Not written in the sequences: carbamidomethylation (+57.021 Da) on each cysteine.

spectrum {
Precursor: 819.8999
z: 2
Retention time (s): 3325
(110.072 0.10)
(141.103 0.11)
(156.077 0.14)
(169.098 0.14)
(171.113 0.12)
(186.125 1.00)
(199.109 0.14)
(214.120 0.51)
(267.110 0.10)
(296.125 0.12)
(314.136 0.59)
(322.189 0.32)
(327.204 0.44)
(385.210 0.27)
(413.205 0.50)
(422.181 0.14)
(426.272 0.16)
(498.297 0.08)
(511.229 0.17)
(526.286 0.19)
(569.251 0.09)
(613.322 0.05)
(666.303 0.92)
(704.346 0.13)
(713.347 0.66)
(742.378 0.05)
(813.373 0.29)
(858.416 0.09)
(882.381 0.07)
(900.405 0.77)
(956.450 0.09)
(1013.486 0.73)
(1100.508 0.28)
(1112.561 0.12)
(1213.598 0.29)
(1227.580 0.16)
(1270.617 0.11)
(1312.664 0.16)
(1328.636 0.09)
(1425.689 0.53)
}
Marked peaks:
- y1, 156.077
- y3, 422.181
- y4, 569.251
- y5, 666.303
- y6, 813.373
- y7, 900.405
- y8, 1013.486
- y9, 1112.561
- y10, 1227.580
- y11, 1328.636
- y12, 1425.689
- y12++, 713.347
- b2, 214.120
- y2-H2O, 267.110
- y12-H2O++, 704.346
- a2, 186.125
- internal PT-CO, 171.113
- internal PT, 199.109
- internal PTD-H2O, 296.125
- internal PTD, 314.136
- internal VPTD, 413.205
- internal PTDVLS, 613.322
- immonium H, 110.072
Putative IDs:
- NVPTDVLSFPFHEH - 90%
Formula: C76H107N19O22
Monoisotopic mass: 1637.7838 Da
Explained intensity: 73%
Bonds covered: 11 of 13
Protein: Endoribonuclease YbeY (YBEY, P58557)
Protein's organism: Homo sapiens
Precursor neutral mass: 1637.785 Da

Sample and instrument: Origin (species): Homo sapiens. Tandem mass spectra were obtained by HCD.